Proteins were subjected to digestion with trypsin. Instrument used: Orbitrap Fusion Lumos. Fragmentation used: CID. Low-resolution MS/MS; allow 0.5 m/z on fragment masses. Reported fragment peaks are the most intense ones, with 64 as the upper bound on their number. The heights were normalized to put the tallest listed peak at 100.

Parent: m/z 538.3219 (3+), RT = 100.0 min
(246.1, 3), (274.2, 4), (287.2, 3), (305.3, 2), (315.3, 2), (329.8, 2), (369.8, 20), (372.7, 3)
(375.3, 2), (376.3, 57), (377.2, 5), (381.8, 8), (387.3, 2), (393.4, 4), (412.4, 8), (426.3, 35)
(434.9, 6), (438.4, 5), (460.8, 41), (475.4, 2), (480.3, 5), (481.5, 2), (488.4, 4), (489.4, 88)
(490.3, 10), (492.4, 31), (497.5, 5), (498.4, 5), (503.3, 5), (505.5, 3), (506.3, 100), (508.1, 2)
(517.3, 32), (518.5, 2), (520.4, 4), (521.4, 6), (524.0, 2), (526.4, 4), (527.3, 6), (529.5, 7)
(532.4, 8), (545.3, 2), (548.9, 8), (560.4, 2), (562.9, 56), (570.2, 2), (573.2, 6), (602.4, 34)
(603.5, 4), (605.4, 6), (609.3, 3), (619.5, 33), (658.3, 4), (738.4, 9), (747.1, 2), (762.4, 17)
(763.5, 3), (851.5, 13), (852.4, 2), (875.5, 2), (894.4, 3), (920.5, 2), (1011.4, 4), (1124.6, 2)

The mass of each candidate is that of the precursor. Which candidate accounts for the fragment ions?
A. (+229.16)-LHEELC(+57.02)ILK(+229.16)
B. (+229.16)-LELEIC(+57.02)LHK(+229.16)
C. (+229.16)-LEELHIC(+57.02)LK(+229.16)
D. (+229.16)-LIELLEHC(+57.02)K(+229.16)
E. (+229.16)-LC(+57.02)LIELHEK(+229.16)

Candidate A, (+229.16)-LHEELC(+57.02)ILK(+229.16). Matched ions (b and y): 19 for A, 3 for B, 10 for C, 2 for D and 4 for E.

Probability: 99%
Peak assignments: 506.3 = b6++ | 489.4 = y2+ | 376.3 = y1+ | 562.9 = b7++ | 426.3 = b5++ | 602.4 = y3+ | 619.5 = b8++ | 369.8 = b4++ | 762.4 = y4+ | 851.5 = b5+ | 490.3 = y2+ iso1 | 738.4 = b4+ | 381.8 = y4++ | 377.2 = y1+ iso1 | 480.3 = b2+ | 438.4 = y5++ | 603.5 = y3+ iso1 | 1011.4 = b6+ | 609.3 = b3+ | 763.5 = y4+ iso1 | 852.4 = b5+ iso1 | 875.5 = y5+ | 305.3 = b3++ | 481.5 = b2+ iso1 | 1124.6 = b7+